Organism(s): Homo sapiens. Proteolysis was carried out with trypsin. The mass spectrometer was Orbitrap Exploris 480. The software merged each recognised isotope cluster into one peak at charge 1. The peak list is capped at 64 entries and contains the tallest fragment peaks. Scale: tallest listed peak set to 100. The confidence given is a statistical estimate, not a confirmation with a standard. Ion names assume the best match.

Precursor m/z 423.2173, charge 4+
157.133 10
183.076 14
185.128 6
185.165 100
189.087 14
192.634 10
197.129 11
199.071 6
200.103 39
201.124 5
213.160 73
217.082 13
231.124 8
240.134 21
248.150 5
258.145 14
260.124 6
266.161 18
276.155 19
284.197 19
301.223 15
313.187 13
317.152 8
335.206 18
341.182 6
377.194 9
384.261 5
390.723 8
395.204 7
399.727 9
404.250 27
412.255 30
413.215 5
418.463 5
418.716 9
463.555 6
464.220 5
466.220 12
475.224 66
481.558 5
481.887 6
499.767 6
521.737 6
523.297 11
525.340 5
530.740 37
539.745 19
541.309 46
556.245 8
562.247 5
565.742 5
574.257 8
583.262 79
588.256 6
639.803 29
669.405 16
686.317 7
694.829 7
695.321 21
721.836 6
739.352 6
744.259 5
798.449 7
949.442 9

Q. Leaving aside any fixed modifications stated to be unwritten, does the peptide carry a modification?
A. Yes - trioxidation on C8.

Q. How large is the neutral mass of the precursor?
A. With 1.00728 as the proton mass, (m/z − 1.00728) × 4 = 1688.840 Da.

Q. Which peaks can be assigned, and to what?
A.
276.155  y2 +EK
404.250  y3 +K
541.309  y4 +H
669.405  y5 +K
335.206  y5++
798.449  y6 +E
399.727  y6++
949.442  y7 +C(triox)
475.224  y7++
317.152  y7+++
539.745  y8++ +E
583.262  y9++ +S
639.803  y10++ +L
739.352  y12++ +AQ
213.160  b2 +VI
284.197  b3 +A
412.255  b4 +Q
525.340  b5 +L
258.145  y2-H2O
523.297  y4-H2O
390.723  y6-H2O++
466.220  y7-H2O++
530.740  y8-H2O++
574.257  y9-H2O++
694.829  y11-H2O++
695.321  y11-NH3++
185.165  a2
384.261  a4
418.716  parent-H2O++++
157.133  internal IA-CO
185.128  internal IA
189.087  internal SE-CO
199.071  internal SE-H2O
200.103  internal AQ
201.124  internal LS
217.082  internal SE
266.161  internal KH
313.187  internal IAQ
377.194  internal EKH-H2O
395.204  internal EKH

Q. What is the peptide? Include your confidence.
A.
1) VIAQLSEC(triox)EKHKEK | 90%

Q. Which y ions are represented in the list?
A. y2, y3, y4, y5, y6, y7, y8, y9, y10 and y12.